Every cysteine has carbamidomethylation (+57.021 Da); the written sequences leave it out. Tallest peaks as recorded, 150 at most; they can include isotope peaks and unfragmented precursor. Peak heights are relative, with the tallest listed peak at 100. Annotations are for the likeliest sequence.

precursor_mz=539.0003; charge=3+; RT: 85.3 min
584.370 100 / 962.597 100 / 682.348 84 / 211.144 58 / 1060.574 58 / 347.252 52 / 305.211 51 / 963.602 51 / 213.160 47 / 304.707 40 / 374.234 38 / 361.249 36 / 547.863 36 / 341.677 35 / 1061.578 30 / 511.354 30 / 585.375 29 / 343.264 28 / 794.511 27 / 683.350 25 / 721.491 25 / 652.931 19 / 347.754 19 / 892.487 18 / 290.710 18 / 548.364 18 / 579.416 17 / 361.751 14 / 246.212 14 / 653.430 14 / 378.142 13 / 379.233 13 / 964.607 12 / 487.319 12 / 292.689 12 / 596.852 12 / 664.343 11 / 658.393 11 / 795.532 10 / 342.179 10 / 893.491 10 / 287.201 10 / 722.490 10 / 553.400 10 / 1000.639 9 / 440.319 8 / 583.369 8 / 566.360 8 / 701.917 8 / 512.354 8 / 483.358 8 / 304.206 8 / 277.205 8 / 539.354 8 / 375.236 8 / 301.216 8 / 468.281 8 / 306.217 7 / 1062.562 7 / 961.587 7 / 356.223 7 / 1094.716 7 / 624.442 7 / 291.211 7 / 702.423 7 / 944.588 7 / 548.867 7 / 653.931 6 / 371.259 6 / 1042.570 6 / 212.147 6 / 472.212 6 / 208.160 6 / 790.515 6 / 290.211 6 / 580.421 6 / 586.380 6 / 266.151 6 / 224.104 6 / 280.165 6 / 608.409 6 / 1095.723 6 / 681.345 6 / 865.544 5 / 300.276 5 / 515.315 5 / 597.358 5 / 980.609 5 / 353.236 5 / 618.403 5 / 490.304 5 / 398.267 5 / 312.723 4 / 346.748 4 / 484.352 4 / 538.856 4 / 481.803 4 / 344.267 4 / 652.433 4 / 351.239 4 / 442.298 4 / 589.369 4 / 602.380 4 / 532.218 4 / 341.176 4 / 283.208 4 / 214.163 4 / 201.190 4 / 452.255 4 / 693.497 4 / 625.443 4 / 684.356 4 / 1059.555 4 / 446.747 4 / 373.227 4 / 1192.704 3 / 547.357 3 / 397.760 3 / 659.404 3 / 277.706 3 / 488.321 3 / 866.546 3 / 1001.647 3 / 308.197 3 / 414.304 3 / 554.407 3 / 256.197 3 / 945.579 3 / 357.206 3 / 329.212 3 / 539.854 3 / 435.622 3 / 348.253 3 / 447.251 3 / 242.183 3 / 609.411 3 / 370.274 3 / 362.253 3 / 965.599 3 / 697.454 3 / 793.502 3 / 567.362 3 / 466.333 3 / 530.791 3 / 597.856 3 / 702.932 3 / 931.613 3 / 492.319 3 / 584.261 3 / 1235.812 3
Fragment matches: y2 (208.160) | int. PI (211.144) | int. PI M+1 (212.147) | b2 (213.160) | b2 M+1 (214.163) | int. IK[+4.0251] (246.212) | int. PAP (266.151) | y3-H2O (287.201) | y6-H3PO4^2 (292.689) | int. K[+4.0251]PA (301.216) | y3 (305.211) | y3 M+1 (306.217) | int. PLP (308.197) | y6^2 (341.677) | y6^2 M+1 (342.179) | int. PIK[+4.0251] (343.264) | int. PIK[+4.0251] M+1 (344.267) | y4-H3PO4 (374.234) | y4-H3PO4 M+1 (375.236) | int. PLS[+79.9663] (378.142) | int. PAPL (379.233) | y8-H3PO4^2 (397.760) | int. IK[+4.0251]PA (414.304) | int. PIK[+4.0251]P (440.319) | y8^2 (446.747) | y8^2 M+1 (447.251) | y13^3 (468.281) | y4 (472.212) | y10-H3PO4^2 (481.803) | y5-H3PO4 (487.319) | y5-H3PO4 M+1 (488.321) | int. PIK[+4.0251]PA (511.354) | int. PIK[+4.0251]PA M+1 (512.354) | y10^2 (530.791) | int. PLS[+79.9663]PG (532.218) | y11-H3PO4^2 (547.863) | y11-H3PO4^2 M+1 (548.364) | y11-H3PO4^2 M+2 (548.867) | y6-H3PO4 (584.370) | y6-H3PO4 M+1 (585.375) | y6-H3PO4 M+2 (586.380) | int. PAPLPL (589.369) | y11^2 (596.852) | y11^2 M+1 (597.358) | y11^2 M+2 (597.856) | int. PIK[+4.0251]PAP (608.409) | int. PIK[+4.0251]PAP M+1 (609.411) | y13-H3PO4^2 (652.931) | y13-H3PO4^2 M+1 (653.430) | y13-H3PO4^2 M+2 (653.931) | y6-H2O (664.343) | y6 (682.348) | y6 M+1 (683.350) | y6 M+2 (684.356) | y7-H3PO4 (697.454) | y13^2 (701.917) | y13^2 M+1 (702.423) | y8-H3PO4 (794.511) | y9-H3PO4 (865.544) | y9-H3PO4 M+1 (866.546) | y8 (892.487) | y8 M+1 (893.491) | y10-H3PO4 (962.597) | y10-H3PO4 M+1 (963.602) | y10-H3PO4 M+2 (964.607) | y10-H2O (1042.570) | y10 (1060.574) | y10 M+1 (1061.578) | y11-H3PO4 (1094.716) | y11-H3PO4 M+1 (1095.723) | y11 (1192.704)
Matches:
- LVPIK[+4.0251]PAPLPLS[+79.9663]PGK[+4.0251]: 99%
Molecular formula: C74H120[2H]8N17O20P
Monoisotopic mass: 1613.9761 Da
Bonds covered: 8 of 14
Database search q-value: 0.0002
Organism: Homo sapiens
Measured neutral mass: 1613.979 Da
Residues the ladder does not order: L1-V2, P3-I4, P6-A7, P8-L9, P10-L11, G14-K15

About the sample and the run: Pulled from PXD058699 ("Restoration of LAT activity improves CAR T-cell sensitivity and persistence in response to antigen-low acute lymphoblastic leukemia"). The sample is from Homo sapiens. Sample conditions: strain: Jurkat (CD22BBz CAR clone) co-incubated with NALM6; material: cells; time: 15 min co-incubation; extract: phosphopeptides (TiO2 and Fe-NTA enrichment); fraction: high pH fraction 5. The protein sample was treated with trypsin for digestion. The peptide ions were fragmented by HCD; the mass spectrometer was Q Exactive HF-X.